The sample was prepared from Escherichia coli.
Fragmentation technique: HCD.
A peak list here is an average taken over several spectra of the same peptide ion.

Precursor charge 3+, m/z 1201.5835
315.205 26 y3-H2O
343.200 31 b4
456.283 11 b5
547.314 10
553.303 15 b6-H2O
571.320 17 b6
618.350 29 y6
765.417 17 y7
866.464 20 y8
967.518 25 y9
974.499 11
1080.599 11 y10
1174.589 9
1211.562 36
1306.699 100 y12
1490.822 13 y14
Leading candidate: ATAVLDIGC[+57.0215]GEGYYTHAFADALPEITTFGLDVSK, good
Modifications: carbamidomethylation on C9 | Monoisotopic mass: 3601.7287 Da | Intensity explained: 83% | Protein match: 23S rRNA (guanine(745)-N(1))-methyltransferase (rlmA, P36999) | Location: 86-119 | Residues the ladder does not order: A1-V4, I7-D20, A21-L22, P23-E24, G29-K34